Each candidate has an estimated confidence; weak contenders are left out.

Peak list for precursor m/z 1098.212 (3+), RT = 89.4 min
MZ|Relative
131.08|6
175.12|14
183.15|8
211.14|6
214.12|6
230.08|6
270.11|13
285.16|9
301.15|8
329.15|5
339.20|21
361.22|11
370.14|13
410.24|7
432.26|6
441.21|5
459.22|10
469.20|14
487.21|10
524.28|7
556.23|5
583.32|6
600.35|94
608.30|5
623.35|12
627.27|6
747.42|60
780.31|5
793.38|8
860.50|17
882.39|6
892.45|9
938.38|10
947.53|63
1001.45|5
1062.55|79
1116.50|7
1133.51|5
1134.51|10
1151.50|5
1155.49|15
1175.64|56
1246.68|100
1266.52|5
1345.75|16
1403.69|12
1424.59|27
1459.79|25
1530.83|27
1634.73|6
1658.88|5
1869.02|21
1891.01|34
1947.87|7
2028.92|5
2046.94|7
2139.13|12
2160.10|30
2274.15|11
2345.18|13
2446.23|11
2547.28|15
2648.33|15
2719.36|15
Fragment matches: 131.08 a2, 175.12 y1, 183.15 PL-CO internal, 211.14 PL internal, 214.12 NV internal, 230.08 DGG internal, 285.16 ANV internal, 301.15 GGVS internal, 329.15 DGGV internal, 339.20 PLQ internal, 361.22 y3, 370.14 b5-H2O, 410.24 PLQA internal, 432.26 y4, 459.22 a6, 469.20 b6-H2O, 487.21 b6, 524.28 PLQAN internal, 556.23 b7-H2O, 583.32 y6-NH3, 600.35 y6, 623.35 PLQANV internal, 627.27 b8-H2O, 747.42 y7, 860.50 y8, 947.53 y9, 1001.45 b12-H2O, 1062.55 y10, 1133.51 b13, 1175.64 y11, 1246.68 y12, 1345.75 y13, 1403.69 y28++, 1424.59 b16, 1459.79 y14, 1530.83 y15, 1634.73 b18, 1658.88 y16, 1869.02 y18, 1947.87 b21, 2028.92 b22-H2O, 2046.94 b22, 2160.10 y21, 2274.15 y22, 2345.18 y23, 2446.23 y24, 2547.28 y25, 2648.33 y26, 2719.36 y27
Peptide call: SADGGVSATTTANPGDPLQANVAIDSLFPAASVR, carrying a sodium ion in place of a proton (+21.982 Da) at an undetermined site (good, 90%)
From protein: IPTL-CTERM protein sorting domain-containing protein (MELA_00855, A0A564ZIL9); Residues: 74-107; Taxon: Candidatus Methylomirabilis; Measured neutral mass: 3291.614 Da

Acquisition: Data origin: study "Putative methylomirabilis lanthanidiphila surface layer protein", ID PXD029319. The biological material was derived from Candidatus Methylomirabilis lanthanidiphila. Sample conditions: material: enriched S-layer patches from bioreactor enrichment culture; medium: nitrite mineral medium with methane; extract: S-layer enrichment (SDS boiling, ultracentrifugation). Digestion was done with trypsin. Measured on Q Exactive.